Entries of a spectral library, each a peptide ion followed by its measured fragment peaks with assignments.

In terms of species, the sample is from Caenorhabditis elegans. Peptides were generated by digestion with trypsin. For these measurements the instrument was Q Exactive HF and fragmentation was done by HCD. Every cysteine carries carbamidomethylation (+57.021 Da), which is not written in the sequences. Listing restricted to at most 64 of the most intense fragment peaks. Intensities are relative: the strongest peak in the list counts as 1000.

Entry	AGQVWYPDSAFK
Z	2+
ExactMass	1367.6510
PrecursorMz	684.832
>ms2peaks
101.071 877 <a2>,
102.055 63,
110.071 39,
120.081 136 <immonium F>,
129.066 313 <b2>,
129.102 85 <y1-H2O>,
130.086 47 <y1-NH3>,
133.043 38,
136.076 76 <immonium Y>,
146.092 138,
147.113 102 <y1>,
157.061 36,
159.092 81 <immonium W>,
175.071 41,
175.119 41,
182.129 47,
183.113 73,
186.087 176 <int GQ>,
186.124 163,
200.139 73 <int QV-CO>,
213.086 39 <int PD>,
214.120 45,
228.133 52 <int QV>,
229.129 119 <a3>,
240.134 51,
257.124 1000 <b3>,
285.156 43 <int GQV>,
286.103 34,
286.155 102 <int VW>,
294.182 124 <y2>,
300.119 52 <int PDS>,
311.171 81,
322.155 62 <int WY-CO>,
328.198 116 <a4>,
350.148 34 <int WY>,
353.145 54,
356.193 140 <b4>,
359.028 34,
365.221 53 <y3>,
371.158 80 <int PDSA>,
398.183 58,
452.250 223 <y4>,
457.217 32,
490.235 52,
497.249 67,
518.224 77 <int PDSAF>,
542.271 74 <b5>,
567.277 37 <y5>,
585.279 54,
646.324 53 <y6-H2O>,
664.330 826 <y6>,
694.368 38,
765.405 57,
778.434 36,
809.383 33 <y7-H2O>,
827.393 490 <y7>,
894.450 40,
938.430 82,
995.489 72,
996.478 31,
1013.472 483 <y8>,
1065.543 47,
1112.541 130 <y9>,
1155.529 85
Confidence in the match: 0.99